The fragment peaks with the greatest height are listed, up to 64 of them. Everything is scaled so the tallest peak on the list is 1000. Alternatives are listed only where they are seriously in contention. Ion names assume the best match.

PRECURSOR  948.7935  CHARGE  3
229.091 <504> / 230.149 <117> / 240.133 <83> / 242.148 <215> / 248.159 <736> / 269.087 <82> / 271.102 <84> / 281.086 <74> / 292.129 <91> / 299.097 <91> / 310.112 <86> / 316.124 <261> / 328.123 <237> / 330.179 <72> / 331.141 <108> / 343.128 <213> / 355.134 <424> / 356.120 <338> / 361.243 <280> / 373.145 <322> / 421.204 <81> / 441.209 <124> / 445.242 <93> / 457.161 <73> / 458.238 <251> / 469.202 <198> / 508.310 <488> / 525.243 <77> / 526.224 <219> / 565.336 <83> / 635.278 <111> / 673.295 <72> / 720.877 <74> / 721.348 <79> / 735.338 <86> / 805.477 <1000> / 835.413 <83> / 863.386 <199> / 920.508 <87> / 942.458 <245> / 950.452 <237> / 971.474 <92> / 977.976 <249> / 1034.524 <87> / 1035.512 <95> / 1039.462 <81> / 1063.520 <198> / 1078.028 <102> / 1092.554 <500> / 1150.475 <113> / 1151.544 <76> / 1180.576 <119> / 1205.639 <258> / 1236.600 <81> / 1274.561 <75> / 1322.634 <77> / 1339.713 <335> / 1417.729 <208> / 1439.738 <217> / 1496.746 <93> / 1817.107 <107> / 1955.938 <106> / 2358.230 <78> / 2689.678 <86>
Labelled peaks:
248.16,y2
361.24,y3
508.31,y4
805.48,y7
920.51,y8
1092.55,y10
1205.64,y11
1439.74,y13
942.46,y18²⁺
977.98,y19²⁺
1034.52,y20²⁺
1078.03,y21²⁺
229.09,b2
316.12,b3
373.15,b4
230.15,y2-H2O
299.10,b3-NH3
355.13,b4-H2O
356.12,b4-NH3
469.20,b5-NH3
525.24,b6-H2O
526.22,b6-NH3
673.30,b7-NH3
1274.56,b14-NH3
242.15,IAG internal
292.13,GFS internal
445.24,PSIF internal
635.28,PHIGDD internal
Likeliest peptide: [Carbamidomethyl]-GNSGLGFSIAGGTDNPHIGDDPSIFITK (prob. 40%)
Observed mass: 2843.359 Da

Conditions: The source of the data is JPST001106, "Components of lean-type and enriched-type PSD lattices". Cleaved with trypsin. Mass spectrometer Q Exactive, fragmentation HCD.